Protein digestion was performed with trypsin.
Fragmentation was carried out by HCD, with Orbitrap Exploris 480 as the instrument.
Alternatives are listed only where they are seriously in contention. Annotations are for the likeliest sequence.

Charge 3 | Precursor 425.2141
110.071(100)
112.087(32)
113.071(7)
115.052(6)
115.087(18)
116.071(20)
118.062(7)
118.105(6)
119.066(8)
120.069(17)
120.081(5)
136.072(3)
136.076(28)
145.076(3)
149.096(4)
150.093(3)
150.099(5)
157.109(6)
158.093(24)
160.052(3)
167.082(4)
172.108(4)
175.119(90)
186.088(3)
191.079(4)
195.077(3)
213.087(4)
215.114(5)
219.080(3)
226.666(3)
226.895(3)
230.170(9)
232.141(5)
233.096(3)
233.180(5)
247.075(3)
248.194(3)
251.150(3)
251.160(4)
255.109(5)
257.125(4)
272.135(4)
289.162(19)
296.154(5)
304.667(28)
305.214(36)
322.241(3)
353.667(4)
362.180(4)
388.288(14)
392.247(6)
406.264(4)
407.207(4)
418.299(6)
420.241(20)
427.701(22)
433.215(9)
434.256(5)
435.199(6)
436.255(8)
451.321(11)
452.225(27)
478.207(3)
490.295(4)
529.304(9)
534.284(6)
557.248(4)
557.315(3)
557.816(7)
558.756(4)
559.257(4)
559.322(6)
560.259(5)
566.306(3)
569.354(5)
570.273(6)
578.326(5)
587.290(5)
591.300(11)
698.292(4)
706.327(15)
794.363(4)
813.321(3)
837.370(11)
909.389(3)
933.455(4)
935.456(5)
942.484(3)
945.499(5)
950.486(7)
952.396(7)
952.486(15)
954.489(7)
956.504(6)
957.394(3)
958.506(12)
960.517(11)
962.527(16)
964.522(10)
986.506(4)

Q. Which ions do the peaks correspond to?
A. imm. R-NH3 112.087; imm. Y 136.076; y1-H2O 157.109; y1-NH3 158.093; y1 175.119; y2-NH3 215.114; y2 232.141; y3-NH3 272.135; y3 289.162; y5-NH3++ 296.154; y5++ 304.667; cleaved tag 305.214; y6-NH3++ 353.667; y6++ 362.180; a1 392.247; b1 420.241; y7++ 427.701; y4-NH3 435.199; y4 452.225; y5-NH3 591.300; y6-NH3 706.327; y7-NH3 837.370

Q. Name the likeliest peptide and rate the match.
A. (+304.21)-DMDRYGGR, probability 99%

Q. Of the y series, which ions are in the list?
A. y1, y2, y3, y4, y5, y6 and y7.

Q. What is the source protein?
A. Eukaryotic translation initiation factor 4B (EIF4B, P23588), residues 248 to 255.

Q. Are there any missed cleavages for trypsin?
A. 1, after R4.

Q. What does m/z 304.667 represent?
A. The signal at m/z 304.667 corresponds to y5++, namely the last 5 residues (RYGGR), charge 2+.